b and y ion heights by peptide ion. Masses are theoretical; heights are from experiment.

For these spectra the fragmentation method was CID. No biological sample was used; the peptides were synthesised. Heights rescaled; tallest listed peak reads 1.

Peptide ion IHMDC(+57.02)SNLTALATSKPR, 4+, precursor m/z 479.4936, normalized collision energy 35
971.407/0.01 <b8>
858.323/0.15 <b7>
843.505/0.01 <y8>
822.398/0.01 <b15^2>
767.388/0.01 <y14^2>
744.280/0.05 <b6>
709.875/0.01 <y13^2>
664.310/0.02 <b12^2>
659.383/0.02 <y6>
657.248/0.06 <b5>
629.859/0.06 <y12^2>
628.792/0.03 <b11^2>
601.294/0.01 <y16^3>
588.346/0.04 <y5>
586.343/0.33 <y11^2>
572.250/0.02 <b10^2>
555.608/0.09 <y15^3>
548.601/0.03 <b15^3>
536.731/0.16 <b9^2>
529.322/0.70 <y10^2>
511.928/0.07 <y14^3>
497.218/0.04 <b4>
487.299/0.04 <y4>
486.207/0.11 <b8^2>
473.586/0.55 <y13^3>
472.780/0.90 <y9^2>
429.665/0.31 <b7^2>
422.256/1.00 <y8^2>
400.267/0.01 <y3>
391.231/0.08 <y11^3>
386.737/0.08 <y7^2>
382.191/0.03 <b3>
372.644/0.14 <b6^2>
353.217/0.11 <y10^3>
330.195/0.04 <y6^2>
329.128/0.06 <b5^2>
315.522/0.12 <y9^3>
294.677/0.02 <y5^2>
281.840/0.01 <y8^3>
272.172/0.01 <y2>
258.161/0.01 <y7^3>
251.150/0.05 <b2>
249.112/0.02 <b4^2>
244.153/0.01 <y4^2>
175.119/0.02 <y1>

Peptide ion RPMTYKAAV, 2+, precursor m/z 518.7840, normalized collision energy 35
919.482/0.01 <b8>
880.460/0.07 <y8>
848.445/0.21 <b7>
783.407/0.01 <y7>
777.408/0.58 <b6>
652.366/0.01 <y6>
649.313/0.33 <b5>
551.319/0.02 <y5>
486.249/0.13 <b4>
460.245/1.00 <b8^2>
440.733/0.05 <y8^2>
424.726/0.78 <b7^2>
392.207/0.01 <y7^2>
389.207/0.06 <b6^2>
388.255/0.03 <y4>
385.202/0.07 <b3>
325.160/0.01 <b5^2>
276.163/0.01 <y5^2>
260.160/0.05 <y3>
254.161/0.07 <b2>
189.123/0.08 <y2>

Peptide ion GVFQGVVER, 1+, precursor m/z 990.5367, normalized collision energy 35
933.515/0.17 <y8>
834.447/0.59 <y7>
816.425/0.36 <b8>
687.382/0.91 <b7>
687.378/0.91 <y6>
588.314/0.84 <b6>
559.320/1.00 <y5>
502.298/0.26 <y4>
489.246/0.42 <b5>
432.224/0.59 <b4>
403.230/0.28 <y3>
304.166/0.21 <b3>
304.162/0.21 <y2>

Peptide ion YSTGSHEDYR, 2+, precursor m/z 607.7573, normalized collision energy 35
1051.444/0.01 <y9>
1040.396/0.01 <b9>
964.412/0.05 <y8>
877.332/0.96 <b8>
863.364/0.06 <y7>
806.343/0.04 <y6>
762.305/0.02 <b7>
719.311/0.07 <y5>
633.263/0.02 <b6>
582.252/0.04 <y4>
526.226/0.10 <y9^2>
496.204/0.01 <b5>
482.710/0.19 <y8^2>
453.209/0.03 <y3>
439.170/0.01 <b8^2>
432.186/0.02 <y7^2>
409.172/0.01 <b4>
403.675/0.01 <y6^2>
360.159/0.02 <y5^2>
352.150/0.01 <b3>
338.182/1.00 <y2>
317.135/0.01 <b6^2>
251.103/0.01 <b2>
175.119/0.01 <y1>

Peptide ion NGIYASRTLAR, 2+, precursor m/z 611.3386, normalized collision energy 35
1050.605/0.01 <y9>
1047.558/1.00 <b10>
976.521/0.18 <b9>
937.521/0.14 <y8>
863.437/0.07 <b8>
774.458/0.08 <y7>
762.389/0.18 <b7>
703.421/0.09 <y6>
616.389/0.01 <y5>
606.288/0.01 <b6>
554.317/0.17 <y10^2>
525.806/0.12 <y9^2>
524.283/0.03 <b10^2>
519.256/0.04 <b5>
488.764/0.03 <b9^2>
469.264/0.11 <y8^2>
460.288/0.37 <y4>
448.219/0.07 <b4>
432.222/0.03 <b8^2>
387.733/0.06 <y7^2>
381.698/0.01 <b7^2>
359.240/0.08 <y3>
352.214/0.05 <y6^2>
308.698/0.01 <y5^2>
285.156/0.59 <b3>
246.156/0.06 <y2>
175.119/0.14 <y1>
172.072/0.01 <b2>

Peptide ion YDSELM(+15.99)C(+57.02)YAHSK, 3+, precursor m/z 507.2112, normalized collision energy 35
1149.423/0.01 <b9>
1078.386/0.01 <b8>
1025.454/0.01 <y8>
915.322/0.01 <b7>
912.370/0.01 <y7>
765.335/0.09 <y6>
755.292/0.01 <b6>
687.260/0.01 <b11^2>
678.782/0.57 <y11^2>
643.744/0.01 <b10^2>
621.268/1.00 <y10^2>
608.256/0.06 <b5>
605.304/0.04 <y5>
577.752/0.07 <y9^2>
513.231/0.12 <y8^2>
495.172/0.17 <b4>
456.689/0.05 <y7^2>
442.241/0.05 <y4>
383.171/0.04 <y6^2>
371.204/0.03 <y3>
366.130/0.02 <b3>
303.156/0.01 <y5^2>
279.098/0.22 <b2>
234.145/0.04 <y2>
221.624/0.01 <y4^2>
186.106/0.06 <y3^2>
147.113/0.01 <y1>

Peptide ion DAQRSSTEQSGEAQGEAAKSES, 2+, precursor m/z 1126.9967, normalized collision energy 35
1938.864/0.01 <y19>
1931.869/0.01 <b19>
1803.774/0.27 <b18>
1782.762/0.04 <y18>
1732.737/0.14 <b17>
1695.730/0.03 <y17>
1661.700/0.27 <b16>
1608.698/0.02 <y16>
1532.657/0.07 <b15>
1507.651/0.02 <y15>
1475.636/0.33 <b14>
1378.608/0.05 <y14>
1347.577/0.23 <b13>
1276.540/0.43 <b12>
1250.550/0.14 <y13>
1163.517/0.06 <y12>
1147.497/0.06 <b11>
1106.496/0.08 <y11>
1090.476/0.18 <b10>
1074.475/0.61 <b21^2>
1069.483/1.00 <y21^2>
1033.965/0.04 <y20^2>
1009.954/0.29 <b20^2>
1003.444/0.27 <b9>
977.453/0.27 <y10>
969.935/0.02 <y19^2>
966.438/0.03 <b19^2>
906.416/0.08 <y9>
902.391/0.07 <b18^2>
875.385/0.33 <b8>
866.872/0.07 <b17^2>
831.354/0.04 <b16^2>
804.853/0.03 <y16^2>
778.358/0.15 <y8>
766.832/0.02 <b15^2>
754.329/0.01 <y15^2>
746.343/0.06 <b7>
738.321/0.01 <b14^2>
721.336/0.03 <y7>
689.808/0.01 <y14^2>
674.292/0.01 <b13^2>
645.295/0.05 <b6>
638.774/0.01 <b12^2>
592.294/0.09 <y6>
582.262/0.01 <y12^2>
574.252/0.02 <b11^2>
558.263/0.03 <b5>
521.257/0.13 <y5>
471.231/0.01 <b4>
450.219/0.12 <y4>

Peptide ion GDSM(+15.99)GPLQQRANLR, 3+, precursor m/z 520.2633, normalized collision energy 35
1299.695/0.01 <y11>
1157.537/0.01 <b11>
998.585/0.01 <y8>
930.399/0.01 <b9>
802.340/0.01 <b8>
751.381/0.03 <y13^2>
693.867/0.11 <y12^2>
674.281/0.01 <b7>
650.351/0.14 <y11^2>
636.294/0.01 <b12^2>
629.384/0.01 <y5>
579.272/0.01 <b11^2>
576.833/1.00 <y10^2>
548.323/0.15 <y9^2>
543.753/0.01 <b10^2>
473.283/0.01 <y4>
464.145/0.03 <b5>
443.254/0.15 <y7^2>
407.123/0.05 <b4>
402.246/0.01 <y3>
379.225/0.13 <y6^2>
315.196/0.02 <y5^2>
288.203/0.01 <y2>
260.088/0.02 <b3>
237.145/0.01 <y4^2>
175.119/0.01 <y1>
173.056/0.01 <b2>

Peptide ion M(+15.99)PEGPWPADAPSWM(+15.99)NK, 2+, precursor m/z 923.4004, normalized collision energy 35
1699.688/0.02 <b15>
1698.758/0.01 <y15>
1601.705/0.02 <y14>
1585.645/0.02 <b14>
1472.663/0.36 <y13>
1438.610/0.05 <b13>
1415.641/0.17 <y12>
1318.589/0.03 <y11>
1252.530/0.02 <b12>
1165.498/0.01 <b11>
1132.509/1.00 <y10>
1068.446/0.34 <b10>
1035.456/0.04 <y9>
997.408/0.32 <b9>
964.419/0.13 <y8>
882.381/0.24 <b8>
849.883/0.63 <y15^2>
849.392/0.63 <y7>
811.344/0.01 <b7>
801.356/0.12 <y14^2>
778.355/0.43 <y6>
736.835/0.12 <y13^2>
714.292/0.25 <b6>
708.324/0.02 <y12^2>
681.302/0.03 <y5>
659.798/0.02 <y11^2>
594.270/0.04 <y4>
566.758/0.03 <y10^2>
518.232/0.01 <y9^2>
482.713/0.01 <y8^2>
431.159/0.02 <b4>
408.191/0.05 <y3>
374.138/0.05 <b3>
261.156/0.01 <y2>

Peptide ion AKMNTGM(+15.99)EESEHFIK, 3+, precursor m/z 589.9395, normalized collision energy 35
1437.631/0.01 <y12>
1323.589/0.01 <y11>
1224.487/0.01 <b11>
1222.541/0.01 <y10>
1165.519/0.01 <y9>
1095.445/0.01 <b10>
1018.484/0.03 <y8>
1008.412/0.06 <b9>
889.441/0.04 <y7>
879.370/0.06 <b8>
848.887/0.01 <y14^2>
811.353/0.18 <b14^2>
784.840/1.00 <y13^2>
760.399/0.14 <y6>
754.811/0.19 <b13^2>
750.327/0.02 <b7>
719.319/0.16 <y12^2>
681.277/0.04 <b12^2>
673.367/0.05 <y5>
662.298/0.11 <y11^2>
612.747/0.02 <b11^2>
611.774/0.06 <y10^2>
603.292/0.02 <b6>
548.226/0.05 <b10^2>
546.270/0.05 <b5>
544.324/0.14 <y4>
509.746/0.02 <y8^2>
504.710/0.05 <b9^2>
445.224/0.04 <y7^2>
445.223/0.04 <b4>
440.189/0.01 <b8^2>
407.265/0.05 <y3>
380.703/0.05 <y6^2>
337.187/0.01 <y5^2>
331.180/0.05 <b3>
302.150/0.01 <b6^2>
272.666/0.02 <y4^2>
260.197/0.03 <y2>
223.115/0.01 <b4^2>
204.136/0.01 <y3^2>
200.139/0.06 <b2>

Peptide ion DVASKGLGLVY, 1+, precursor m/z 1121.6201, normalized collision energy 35
1006.593/0.16 <y10>
940.546/1.00 <b10>
907.525/0.10 <y9>
841.478/0.30 <b9>
836.488/0.15 <y8>
749.456/0.12 <y7>
728.394/0.05 <b8>
671.372/0.18 <b7>
621.361/0.03 <y6>
564.339/0.01 <y5>
558.288/0.06 <b6>
501.267/0.04 <b5>
451.255/0.02 <y4>
394.234/0.01 <y3>
373.172/0.03 <b4>